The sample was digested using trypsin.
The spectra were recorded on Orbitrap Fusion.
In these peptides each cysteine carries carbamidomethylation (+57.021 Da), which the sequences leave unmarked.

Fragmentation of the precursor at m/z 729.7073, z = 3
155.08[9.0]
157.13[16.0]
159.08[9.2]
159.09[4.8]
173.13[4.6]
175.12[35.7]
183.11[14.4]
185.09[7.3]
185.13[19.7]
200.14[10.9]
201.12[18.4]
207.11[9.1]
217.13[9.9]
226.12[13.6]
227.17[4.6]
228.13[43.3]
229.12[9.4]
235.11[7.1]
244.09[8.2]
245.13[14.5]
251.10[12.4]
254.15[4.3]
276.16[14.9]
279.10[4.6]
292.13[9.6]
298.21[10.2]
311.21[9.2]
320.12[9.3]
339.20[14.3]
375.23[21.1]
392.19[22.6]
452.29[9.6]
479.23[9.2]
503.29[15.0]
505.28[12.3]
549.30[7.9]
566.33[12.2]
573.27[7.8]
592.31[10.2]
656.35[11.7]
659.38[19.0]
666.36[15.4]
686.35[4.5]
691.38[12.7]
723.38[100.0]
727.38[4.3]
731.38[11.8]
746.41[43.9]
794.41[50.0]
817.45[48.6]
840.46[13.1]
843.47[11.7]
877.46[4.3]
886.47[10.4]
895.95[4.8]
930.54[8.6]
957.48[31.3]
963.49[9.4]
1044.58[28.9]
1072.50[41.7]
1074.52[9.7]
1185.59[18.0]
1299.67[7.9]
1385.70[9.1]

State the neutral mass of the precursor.
Mass (neutral) 2186.100 Da, computed as (m/z − 1.00728) × 3.

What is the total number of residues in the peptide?
21 residues.

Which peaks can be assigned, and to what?
157.13 = int AL-CO; 159.08 = int AS; 173.13 = int SL-CO; 175.12 = y1+; 183.11 = int SL-H2O; 185.13 = int AL; 200.14 = a3+; 201.12 = int SL; 207.11 = int YA-CO; 227.17 = int LL; 228.13 = b3+; 229.12 = int LD; 235.11 = int YA; 244.09 = int GDA; 251.10 = int DY-CO; 276.16 = y2+; 279.10 = int DY; 292.13 = int YQ; 320.12 = int FGD; 375.23 = y3+; 503.29 = y4+; 666.36 = y5+; 723.38 = y6+; 794.41 = y7+; 957.48 = y8+; 1072.50 = y9+; 1185.59 = y10+; 1385.70 = y12+

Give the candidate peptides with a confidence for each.
GAVFGDALASLLDYAGYQVTR
Confidence in the match: confident
Apparently also in the isolation window: VSPFFIPGALINLASGQVSIR, charge 3, m/z 729.42; its peaks: 659.38 = y6+; 691.38 = b6+; 746.41 = y7+; 817.45 = y8+; 930.54 = y9+; 1044.58 = y10+